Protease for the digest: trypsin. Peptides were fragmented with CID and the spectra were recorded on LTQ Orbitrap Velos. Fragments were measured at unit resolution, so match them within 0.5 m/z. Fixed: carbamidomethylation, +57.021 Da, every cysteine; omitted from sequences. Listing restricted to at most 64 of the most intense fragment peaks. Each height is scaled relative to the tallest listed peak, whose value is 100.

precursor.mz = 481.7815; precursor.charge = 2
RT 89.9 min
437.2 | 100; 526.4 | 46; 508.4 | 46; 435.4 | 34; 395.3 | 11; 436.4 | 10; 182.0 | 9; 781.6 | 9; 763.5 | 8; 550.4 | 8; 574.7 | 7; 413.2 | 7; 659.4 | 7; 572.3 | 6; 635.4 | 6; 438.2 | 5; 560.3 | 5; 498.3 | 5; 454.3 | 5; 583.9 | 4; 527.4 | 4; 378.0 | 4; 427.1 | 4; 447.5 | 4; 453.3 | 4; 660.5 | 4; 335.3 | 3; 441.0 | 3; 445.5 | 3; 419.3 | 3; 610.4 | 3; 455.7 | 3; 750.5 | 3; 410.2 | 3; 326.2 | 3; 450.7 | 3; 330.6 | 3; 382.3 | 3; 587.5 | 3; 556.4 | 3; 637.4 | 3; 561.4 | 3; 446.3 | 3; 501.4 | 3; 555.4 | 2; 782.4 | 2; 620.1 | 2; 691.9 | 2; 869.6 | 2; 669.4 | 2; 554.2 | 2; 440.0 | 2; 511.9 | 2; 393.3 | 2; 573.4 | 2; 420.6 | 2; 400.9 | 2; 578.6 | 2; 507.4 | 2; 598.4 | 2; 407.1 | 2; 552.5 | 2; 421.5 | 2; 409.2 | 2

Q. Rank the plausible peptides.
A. LVLSIPSAY
Chance of being right: 99%

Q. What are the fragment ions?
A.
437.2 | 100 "y4"; 526.4 | 46 "b5"; 508.4 | 46 "b5-H2O"; 435.4 | 34 "n/a"; 395.3 | 11 "b4-H2O"; 436.4 | 10 "n/a"; 182.0 | 9 "y1"; 781.6 | 9 "b8"; 763.5 | 8 "b8-H2O"; 550.4 | 8 "y5"; 574.7 | 7 "n/a"; 413.2 | 7 "b4"; 659.4 | 7 "n/a"; 572.3 | 6 "n/a"; 635.4 | 6 "n/a"; 438.2 | 5 "y4 M+1"; 560.3 | 5 "n/a"; 498.3 | 5 "n/a"; 454.3 | 5 "n/a"; 583.9 | 4 "n/a"; 527.4 | 4 "b5 M+1"; 378.0 | 4 "n/a"; 427.1 | 4 "n/a"; 447.5 | 4 "n/a"; 453.3 | 4 "n/a"; 660.5 | 4 "n/a"; 335.3 | 3 "n/a"; 441.0 | 3 "n/a"; 445.5 | 3 "n/a"; 419.3 | 3 "n/a"; 610.4 | 3 "n/a"; 455.7 | 3 "n/a"; 750.5 | 3 "y7"; 410.2 | 3 "n/a"; 326.2 | 3 "b3"; 450.7 | 3 "n/a"; 330.6 | 3 "n/a"; 382.3 | 3 "n/a"; 587.5 | 3 "n/a"; 556.4 | 3 "n/a"; 637.4 | 3 "y6"; 561.4 | 3 "n/a"; 446.3 | 3 "n/a"; 501.4 | 3 "n/a"; 555.4 | 2 "n/a"; 782.4 | 2 "b8 M+1"; 620.1 | 2 "n/a"; 691.9 | 2 "n/a"; 869.6 | 2 "n/a"; 669.4 | 2 "n/a"; 554.2 | 2 "n/a"; 440.0 | 2 "n/a"; 511.9 | 2 "n/a"; 393.3 | 2 "n/a"; 573.4 | 2 "n/a"; 420.6 | 2 "n/a"; 400.9 | 2 "n/a"; 578.6 | 2 "n/a"; 507.4 | 2 "n/a"; 598.4 | 2 "n/a"; 407.1 | 2 "n/a"; 552.5 | 2 "n/a"; 421.5 | 2 "n/a"; 409.2 | 2 "n/a"

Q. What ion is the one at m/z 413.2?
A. The signal at m/z 413.2 is annotated b4: the first 4 residues (LVLS), charge 1+.

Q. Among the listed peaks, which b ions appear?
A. b3, b4, b5 and b8.